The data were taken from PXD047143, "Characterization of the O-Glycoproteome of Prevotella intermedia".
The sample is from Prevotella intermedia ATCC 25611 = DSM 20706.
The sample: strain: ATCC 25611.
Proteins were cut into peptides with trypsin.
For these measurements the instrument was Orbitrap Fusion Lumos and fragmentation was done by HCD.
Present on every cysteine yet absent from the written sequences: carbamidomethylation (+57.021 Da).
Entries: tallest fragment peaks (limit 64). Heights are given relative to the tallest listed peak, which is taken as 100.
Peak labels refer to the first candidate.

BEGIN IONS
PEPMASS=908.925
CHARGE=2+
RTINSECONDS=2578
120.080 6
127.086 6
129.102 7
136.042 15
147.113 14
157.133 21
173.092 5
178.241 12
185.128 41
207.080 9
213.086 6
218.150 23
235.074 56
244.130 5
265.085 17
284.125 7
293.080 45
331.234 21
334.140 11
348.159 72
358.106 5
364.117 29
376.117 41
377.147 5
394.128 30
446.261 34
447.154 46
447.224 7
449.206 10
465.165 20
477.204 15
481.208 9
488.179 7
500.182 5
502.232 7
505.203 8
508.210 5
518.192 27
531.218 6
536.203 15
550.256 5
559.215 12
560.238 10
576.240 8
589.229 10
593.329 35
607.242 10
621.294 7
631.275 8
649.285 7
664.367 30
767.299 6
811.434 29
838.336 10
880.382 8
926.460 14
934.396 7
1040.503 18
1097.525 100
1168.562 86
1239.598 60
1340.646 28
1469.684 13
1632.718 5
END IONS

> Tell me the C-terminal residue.
Lysine, symbol K.

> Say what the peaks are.
* 120.080 = immonium F
* 129.102 = y1-H2O
* 147.113 = y1
* 157.133 = a2
* 173.092 = int(TA)
* 185.128 = b2
* 207.080 = int(AM(+31.99)-CO)
* 218.150 = y2
* 235.074 = int(AM(+31.99))
* 244.130 = int(TAA)
* 265.085 = int(M(+31.99)E-CO)
* 293.080 = int(M(+31.99)E)
* 331.234 = y3
* 334.140 = int(DFA)
* 348.159 = b3
* 364.117 = int(AM(+31.99)E)
* 376.117 = int(M(+31.99)ET-H2O)
* 377.147 = int(NDF)
* 394.128 = int(M(+31.99)ET)
* 446.261 = y4
* 447.224 = int(AFDL)
* 449.206 = a4
* 465.165 = int(AM(+31.99)ET)
* 477.204 = b4
* 481.208 = int(DFAF)
* 560.238 = b5-H2O
* 593.329 = y5
* 621.294 = a6
* 631.275 = b6-H2O
* 649.285 = b6
* 664.367 = y6
* 811.434 = y7
* 926.460 = y8
* 1040.503 = y9
* 1097.525 = y10
* 1168.562 = y11
* 1239.598 = y12
* 1340.646 = y13
* 1469.684 = y14
* 1632.718 = y15

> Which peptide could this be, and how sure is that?
IAM(+31.99)ETAAGNDFAFDLAK (90%)

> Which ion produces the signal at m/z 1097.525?
At m/z 1097.525 the ion is y10, which denotes the last 10 residues (GNDFAFDLAK), charge 1+.